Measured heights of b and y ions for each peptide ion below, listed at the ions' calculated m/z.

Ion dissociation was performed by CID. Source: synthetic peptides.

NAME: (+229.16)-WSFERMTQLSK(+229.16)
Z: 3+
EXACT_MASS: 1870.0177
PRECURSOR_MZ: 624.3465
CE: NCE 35
# MZ	Int. %	annotation
376.2757	32	y1
416.2495	18	b1
463.3078	79	y2
468.2505	39	b5++
503.2816	14	b2
533.7707	14	b6++
546.8235	75	y7++
576.3918	64	y3
584.2946	11	b7++
611.3448	4	y8++
648.3239	29	b8++
650.3500	21	b3
684.8790	21	y9++
704.4504	32	y4
728.3950	100	y10++
748.3819	18	b10++
779.3926	43	b4
805.4981	21	y5
936.5386	21	y6

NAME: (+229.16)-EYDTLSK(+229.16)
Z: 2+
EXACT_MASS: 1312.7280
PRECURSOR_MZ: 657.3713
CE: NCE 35
# MZ	Int. %	annotation
359.2128	21	b1
376.2757	15	y1
463.3078	23	y2
522.2761	12	b2
576.3918	12	y3
637.3031	100	b3
677.4395	88	y4
738.3508	12	b4
792.4664	17	y5
851.4348	13	b5
938.4669	9	b6
955.5298	28	y6

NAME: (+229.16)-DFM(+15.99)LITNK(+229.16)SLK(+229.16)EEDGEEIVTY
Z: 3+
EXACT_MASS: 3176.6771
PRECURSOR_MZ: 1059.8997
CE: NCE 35
# MZ	Int. %	annotation
345.1971	2	b1
492.2656	1	b2
719.4124	2	b8++
752.3850	2	b4
762.9285	2	b9++
810.3880	2	y7
819.4705	2	b10++
865.4691	2	b5
966.5168	100	b6
998.0994	2	b11++
1106.5911	3	y15++
1127.1420	2	b13++
1157.1150	2	y16++
1184.6555	27	b14++
1213.6570	2	y17++
1270.1990	1	y18++
1277.6875	2	b16++
1342.2089	5	b17++
1343.7167	2	y19++
1398.7509	3	b18++
1417.2509	4	y20++
1448.2850	4	b19++

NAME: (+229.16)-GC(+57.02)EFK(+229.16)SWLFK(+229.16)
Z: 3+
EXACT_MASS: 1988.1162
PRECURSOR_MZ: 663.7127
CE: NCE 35
# MZ	Int. %	annotation
287.1917	4	b1
376.2757	43	y1
447.2223	9	b2
455.2734	4	y5++
523.3442	71	y2
540.7993	80	b5++
576.2649	42	b3
584.3152	54	b6++
633.9023	33	y6++
636.4282	94	y3
677.3549	65	b7++
707.4366	38	y7++
723.3333	10	b4
733.8970	100	b8++
771.9579	15	y8++
807.4312	28	b9++
822.5075	26	y4
851.9732	19	y9++
909.5396	53	y5
1080.5912	3	b5
1167.6233	9	b6
1353.7025	1	b7
1466.7866	3	b8

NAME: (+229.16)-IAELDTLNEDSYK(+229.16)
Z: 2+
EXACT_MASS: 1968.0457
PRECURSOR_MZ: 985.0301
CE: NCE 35
# MZ	Int. %	annotation
343.2543	15	b1
376.2757	18	y1
414.2914	15	b2
539.3391	11	y2
543.3340	39	b3
626.3711	100	y3
656.4180	21	b4
657.3248	6	y9++
741.3980	27	y4
771.4450	98	b5
870.4406	19	y5
872.4927	27	b6
1097.5676	18	y7
1099.6196	16	b8
1198.6154	62	y8
1228.6622	16	b9
1313.6422	21	y9
1343.6892	54	b10
1426.7263	18	y10
1430.7212	4	b11
1555.7689	9	y11
1593.7845	4	b12
1626.8060	18	y12

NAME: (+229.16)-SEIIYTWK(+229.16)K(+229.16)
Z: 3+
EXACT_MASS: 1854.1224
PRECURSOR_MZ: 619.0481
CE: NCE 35
# MZ	Int. %	annotation
188.6415	2	y1++
317.2022	13	b1
367.2704	13	y2++
376.2757	44	y1
446.2448	57	b2
460.3101	48	y3++
510.8340	62	y4++
559.3289	51	b3
592.3656	63	y5++
648.9077	27	y6++
672.4130	51	b4
705.4497	100	y7++
733.5336	22	y2
740.4342	64	b8++
769.9709	36	y8++
835.4763	33	b5
919.6129	20	y3
936.5240	17	b6
1020.6606	15	y4
1122.6033	3	b7
1183.7240	13	y5
1296.8080	3	y6

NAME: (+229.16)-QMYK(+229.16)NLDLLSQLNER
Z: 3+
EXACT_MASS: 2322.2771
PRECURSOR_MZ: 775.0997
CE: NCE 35
# MZ	Int. %	annotation
330.1772	2	y5++
358.2288	5	b1
489.2693	7	b2
505.2989	3	b4++
531.2885	2	y4
562.3204	12	b5++
618.8624	9	b6++
652.3326	3	b3
659.3471	3	y5
676.3759	100	b7++
732.9179	21	b8++
746.3792	14	y6
789.4599	14	b9++
832.9760	3	b10++
836.4832	3	y12++
859.4632	7	y7
897.0052	9	b11++
918.0148	7	y13++
953.5472	3	b12++
972.5472	33	y8
983.5351	10	y14++
1010.5687	9	b13++
1075.0900	10	b14++
1087.5742	7	y9
1200.6583	2	y10
1314.7012	2	y11

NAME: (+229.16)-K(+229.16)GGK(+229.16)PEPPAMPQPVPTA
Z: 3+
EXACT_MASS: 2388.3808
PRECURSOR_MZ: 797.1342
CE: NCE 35
# MZ	Int. %	annotation
288.1554	10	y3
484.2766	4	y5
529.8681	1	b4++
642.9158	7	b6++
701.4710	75	b3
709.3879	6	y7
775.4871	5	b9++
841.0073	24	b10++
953.5630	39	b12++
1051.6237	100	b14++
1105.5710	1	y11
1284.8243	2	b6

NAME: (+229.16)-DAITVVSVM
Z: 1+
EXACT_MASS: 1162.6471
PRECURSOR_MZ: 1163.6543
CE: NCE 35
# MZ	Int. %	annotation
345.1971	5	b1
416.2343	9	b2
529.3184	22	b3
630.3660	28	b4
729.4344	65	b5
828.5028	100	b6
915.5349	49	b7
1014.6033	22	b8

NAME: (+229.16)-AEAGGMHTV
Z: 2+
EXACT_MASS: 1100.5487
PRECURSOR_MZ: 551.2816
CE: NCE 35
# MZ	Int. %	annotation
219.1339	3	y2
301.2073	1	b1
356.1928	6	y3
430.2499	7	b2
442.2183	81	b7++
487.2333	2	y4
492.7422	100	b8++
501.2870	28	b3
544.2548	2	y5
558.3085	1	b4
601.2762	1	y6
615.3300	6	b5
672.3134	3	y7
746.3704	48	b6
883.4294	8	b7

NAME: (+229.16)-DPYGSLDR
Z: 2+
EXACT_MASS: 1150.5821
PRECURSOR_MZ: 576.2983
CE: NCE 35
# MZ	Int. %	annotation
175.1190	11	y1
345.1971	73	b1
442.2499	1	b2
490.2620	1	y4
547.2834	4	y5
605.3132	6	b3
662.3347	6	b4
710.3468	1	y6
749.3668	9	b5
807.3995	100	y7
862.4508	6	b6
977.4777	41	b7